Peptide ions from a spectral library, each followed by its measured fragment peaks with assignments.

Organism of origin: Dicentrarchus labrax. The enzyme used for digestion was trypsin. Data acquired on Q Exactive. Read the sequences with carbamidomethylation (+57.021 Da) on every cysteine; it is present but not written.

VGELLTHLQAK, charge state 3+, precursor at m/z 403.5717
810.484 ... 96 = y7
697.398 ... 209 = y6
596.351 ... 112 = y5
584.315 ... 112
555.318 ... 34 = y10++
551.257 ... 40
507.268 ... 33
498.302 ... 39
496.251 ... 42
462.288 ... 31 = y8++
459.291 ... 90 = y4
447.256 ... 49
438.208 ... 44
405.745 ... 39 = y7++
385.218 ... 38
379.208 ... 32 = int. HLQ
352.198 ... 43 = int. LTH
349.203 ... 42 = y6++
346.208 ... 32 = y3
329.181 ... 38 = y3-NH3
328.197 ... 53 = y3-H2O
310.114 ... 52
303.177 ... 152
300.155 ... 127 = int. GEL
286.151 ... 46
275.207 ... 64
272.160 ... 37
269.124 ... 60
259.154 ... 34
251.150 ... 34 = int. HL
243.133 ... 34 = int. EL
239.113 ... 41 = int. TH
218.149 ... 51 = y2
215.139 ... 72 = int. LT
199.180 ... 74
198.087 ... 62
187.144 ... 52 = int. LT-CO
187.071 ... 167 = int. GE
185.081 ... 140
175.119 ... 75
170.060 ... 53
159.092 ... 159
159.076 ... 134 = int. GE-CO
157.097 ... 56 = b2
157.013 ... 88
147.113 ... 142 = y1
141.066 ... 74
136.076 ... 38
131.082 ... 79
130.086 ... 96 = y1-NH3
130.065 ... 189
129.102 ... 285 = a2
129.066 ... 75
129.018 ... 65
120.081 ... 174
113.071 ... 30
110.072 ... 141 = imm(H)
104.053 ... 44
102.055 ... 87 = imm(E)
101.071 ... 178 = imm(Q)
87.056 ... 74
86.097 ... 999 = imm(L/I)
84.081 ... 217 = imm(K-NH3)
84.045 ... 76 = imm(E-H2O)
Confidence: 99%

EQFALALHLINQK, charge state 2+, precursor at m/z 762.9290
1566.520 ... 143
1334.609 ... 191
1295.585 ... 170
1033.488 ... 351
965.446 ... 133
939.452 ... 183
936.559 ... 342 = y8
920.406 ... 583
865.521 ... 282 = y7
831.446 ... 170
805.287 ... 141
792.347 ... 485
787.080 ... 165
752.440 ... 307 = y6
740.676 ... 142
670.613 ... 131
632.317 ... 221
615.383 ... 236 = y5
573.644 ... 162
502.298 ... 154 = y4
465.215 ... 141
458.204 ... 169 = b4-H2O
435.270 ... 221 = int. LALH
432.203 ... 656
410.172 ... 177
399.126 ... 128
389.215 ... 141 = y3
387.166 ... 400 = b3-H2O
353.146 ... 119
348.315 ... 123
346.143 ... 349
320.468 ... 118
275.171 ... 147 = y2
274.118 ... 119
274.103 ... 120
258.108 ... 472 = b2
242.150 ... 155
240.097 ... 393 = b2-H2O
237.215 ... 118
235.108 ... 177
227.175 ... 123
219.113 ... 162
217.134 ... 139
213.087 ... 155
207.112 ... 577
203.121 ... 536
200.103 ... 153
196.769 ... 182
185.092 ... 149
175.119 ... 258
173.129 ... 153
158.100 ... 141
147.113 ... 284 = y1
144.567 ... 115
143.118 ... 156
136.076 ... 412
130.086 ... 127 = y1-NH3
129.102 ... 365 = y1-H2O
129.066 ... 409
120.081 ... 999 = imm(F)
113.918 ... 117
110.683 ... 175
110.335 ... 131
110.072 ... 336 = imm(H)
Confidence: 99%

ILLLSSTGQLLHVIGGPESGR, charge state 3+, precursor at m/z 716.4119
1569.525 ... 74
1548.764 ... 78
1449.970 ... 78
1406.636 ... 82
1234.693 ... 110 = y12
1221.615 ... 117
1121.605 ... 251 = y11
1036.572 ... 83
1008.524 ... 499 = y10
962.031 ... 128
961.029 ... 100 = y19++
928.482 ... 169
904.986 ... 160 = y18++ iso1
904.484 ... 103 = y18++
885.439 ... 100
871.466 ... 301 = y9
847.945 ... 213 = y17++
832.927 ... 118
832.478 ... 186
804.429 ... 120 = y16++
772.394 ... 450 = y8
760.913 ... 132 = y15++
749.435 ... 77
659.311 ... 422 = y7
654.305 ... 86
648.376 ... 73
602.288 ... 86 = y6
562.774 ... 79
545.268 ... 108 = y5
521.281 ... 73
391.234 ... 91
389.149 ... 117
359.204 ... 156
340.260 ... 171 = b3
340.187 ... 73
326.209 ... 83
302.117 ... 111
299.172 ... 83 = int. GQL
283.141 ... 81
275.208 ... 115
251.151 ... 147 = int. LH
239.175 ... 444
228.134 ... 120 = int. IGG
227.175 ... 999 = b2
227.102 ... 81 = int. PE
219.113 ... 191
213.160 ... 116 = int. VI
211.180 ... 958
201.123 ... 85 = int. LS
199.181 ... 860 = a2
199.144 ... 123
197.129 ... 98
196.771 ... 76
191.118 ... 79
189.087 ... 95 = int. ST
187.144 ... 72
187.107 ... 76
185.165 ... 102 = int. VI-CO
183.186 ... 88
183.113 ... 75 = int. LS-H2O
175.119 ... 143 = y1
171.113 ... 156 = int. IG
169.134 ... 83
159.091 ... 106
Confidence: 99%

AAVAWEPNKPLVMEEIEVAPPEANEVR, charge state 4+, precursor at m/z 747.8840
1666.828 ... 41 = b15 iso1
1665.830 ... 36 = b15
1407.747 ... 29 = b13
1353.652 ... 29
1313.685 ... 181
1280.654 ... 85
1276.705 ... 99 = b12
1210.605 ... 44 = y11
1177.637 ... 38 = b11
1167.575 ... 41
1151.616 ... 35
1117.563 ... 57
1081.562 ... 56 = y10
1038.528 ... 182
1035.563 ... 36
1016.515 ... 32
982.494 ... 178 = y9
911.457 ... 999 = y8
909.485 ... 81
894.431 ... 48 = y8-NH3
869.448 ... 30
833.920 ... 45 = b15++ iso1
833.418 ... 33 = b15++
814.405 ... 497 = y7
780.444 ... 50
778.445 ... 38
768.896 ... 31 = b14++
760.434 ... 27
717.352 ... 95 = y6
699.339 ... 42 = y6-H2O
657.347 ... 32
649.403 ... 136 = int. PNKPLV
638.277 ... 58 = int. PPEANE
632.260 ... 26
628.308 ... 132 = b6
588.310 ... 145 = y5
550.334 ... 41 = int. PNKPL
529.241 ... 45
499.266 ... 73 = b5
471.272 ... 35 = a5
456.232 ... 553 = y8++
407.706 ... 135 = y7++
400.198 ... 29
390.132 ... 99 = int. MEE
387.166 ... 39 = int. AWE
384.225 ... 25
372.177 ... 36 = int. EEI
354.165 ... 29 = int. EEI-H2O
340.198 ... 89 = int. PNK
316.129 ... 38 = int. WE
313.187 ... 102 = b4
310.212 ... 24 = int. PLV
285.192 ... 31 = a4
285.156 ... 64
274.187 ... 108 = y2
261.090 ... 62 = int. ME
259.092 ... 43 = int. EE
258.123 ... 58 = int. AW
243.134 ... 66 = int. EI
242.150 ... 176 = b3
228.134 ... 97
227.102 ... 31 = int. EP
212.103 ... 30 = int. PN
211.144 ... 25 = int. PL
Confidence: 99%

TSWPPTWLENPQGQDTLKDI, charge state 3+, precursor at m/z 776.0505
1228.619 ... 270 = y11
1224.603 ... 564
1114.572 ... 999 = y10
1097.535 ... 142
1093.564 ... 517
1080.517 ... 151 = b9-H2O
1000.500 ... 137 = y9-NH3
983.476 ... 241
979.525 ... 228
976.491 ... 255 = y17++
911.442 ... 285
910.942 ... 214
889.463 ... 779 = y8
868.456 ... 192
866.435 ... 766
856.398 ... 276 = b7
838.406 ... 873
821.380 ... 280
810.408 ... 140
793.387 ... 179
758.370 ... 216
753.350 ... 412
740.355 ... 216
724.369 ... 647 = int. PPTWLE
722.345 ... 144
704.382 ... 277 = y6
624.309 ... 299
595.324 ... 406 = int. PPTWL
589.355 ... 218 = y5
567.328 ... 158
557.790 ... 365 = y10++
526.226 ... 395 = int. PQGQD
515.246 ... 173
492.243 ... 185
488.309 ... 154 = y4
482.239 ... 340 = int. WPPT
466.239 ... 176
458.263 ... 162 = int. DTLK
454.208 ... 190 = b4-H2O
411.197 ... 219 = int. PQGQ
375.223 ... 891 = y3
357.156 ... 564 = b3-H2O
329.145 ... 587
313.187 ... 140
300.169 ... 136
296.160 ... 421 = int. PPT
278.150 ... 282 = int. PPT-H2O
256.108 ... 151
247.129 ... 341 = y2
244.129 ... 142
243.134 ... 207
242.186 ... 184
230.077 ... 512
226.118 ... 733
226.082 ... 151
215.139 ... 137
201.123 ... 260
199.108 ... 142
198.124 ... 138
189.087 ... 210 = b2
187.086 ... 301
186.087 ... 153
161.092 ... 177 = a2
160.095 ... 360
Confidence: 99%

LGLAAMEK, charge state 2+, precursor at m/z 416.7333
733.421 ... 16
719.374 ... 68 = y7
717.422 ... 13
662.353 ... 30 = y6
630.393 ... 21
586.355 ... 55
549.269 ... 82 = y5
531.324 ... 44
530.312 ... 12
519.314 ... 32
518.312 ... 20
515.318 ... 14
478.232 ... 63 = y4
444.227 ... 12
428.286 ... 43
407.195 ... 45 = y3
369.213 ... 12
368.228 ... 13
313.187 ... 31 = int. GLAA
284.197 ... 18 = b3
284.147 ... 18
282.181 ... 31
276.155 ... 47 = y2
274.122 ... 19 = int. AAM
261.090 ... 17 = int. ME
258.145 ... 46 = y2-H2O
256.165 ... 24 = int. LAA
247.144 ... 23
242.150 ... 37 = int. GLA
240.134 ... 16
238.118 ... 11
219.149 ... 115
218.150 ... 26
211.144 ... 17
203.085 ... 13 = int. AM
201.123 ... 31
187.144 ... 14
187.108 ... 11
185.164 ... 21
185.128 ... 20 = int. LA
183.149 ... 11
175.119 ... 41
175.090 ... 11 = int. AM-CO
173.129 ... 33
171.113 ... 70 = b2
159.113 ... 11
159.091 ... 28
159.076 ... 10
158.092 ... 13
157.133 ... 25 = int. LA-CO
147.113 ... 51 = y1
143.118 ... 73 = a2
136.076 ... 88
130.086 ... 32 = y1-NH3
129.102 ... 55 = y1-H2O
120.081 ... 262
115.087 ... 11
110.072 ... 37
104.053 ... 37 = imm(M)
102.055 ... 12 = imm(E)
86.097 ... 999 = imm(L/I)
84.081 ... 45 = imm(K-NH3)
72.081 ... 369
70.066 ... 67
Confidence: 99%